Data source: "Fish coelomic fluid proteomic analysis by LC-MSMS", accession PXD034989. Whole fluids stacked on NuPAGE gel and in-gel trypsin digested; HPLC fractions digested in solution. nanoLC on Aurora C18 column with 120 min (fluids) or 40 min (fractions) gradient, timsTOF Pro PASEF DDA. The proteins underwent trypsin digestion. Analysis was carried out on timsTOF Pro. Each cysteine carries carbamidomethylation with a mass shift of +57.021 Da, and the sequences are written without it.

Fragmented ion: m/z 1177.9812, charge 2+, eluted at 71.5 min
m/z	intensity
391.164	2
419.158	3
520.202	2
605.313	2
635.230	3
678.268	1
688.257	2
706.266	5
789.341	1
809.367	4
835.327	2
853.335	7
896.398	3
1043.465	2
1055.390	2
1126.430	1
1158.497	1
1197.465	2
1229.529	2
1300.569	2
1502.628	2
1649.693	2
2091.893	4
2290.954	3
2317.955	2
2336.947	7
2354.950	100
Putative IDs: {"DM[Oxidation]GVTDAFSDAADFSGM[Oxidation]TEEVK": 0.99}
Modified residues: oxidation on M2 and oxidation on M17 | Molecular formula: C97H147N23O41S2 | Calculated mass: 2353.9566 Da | Backbone bonds with an ion: 12 of 21 | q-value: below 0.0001 | Order not fixed by the main ion series: D1-V4, S9-D10, G16-M17, T18-K22
Assignments: 605.313 y5+; 809.367 y7+ +GM[Oxidation]; 896.398 y8+ +S; 1043.465 y9+ +F; 1158.497 y10+ +D; 1229.529 y11+ +A; 1300.569 y12+ +A; 1502.628 y14+ +SD; 1649.693 y15+ +F; 419.158 b4+; 520.202 b5+ +T; 635.230 b6+ +D; 706.266 b7+ +A; 853.335 b8+ +F; 1055.390 b10+ +SD; 1126.430 b11+ +A; 1197.465 b12+ +A; 688.257 b7-H2O+; 789.341 b8-CH4SO+; 835.327 b8-H2O+; 391.164 a4+; 678.268 a7+; 2354.950 prec+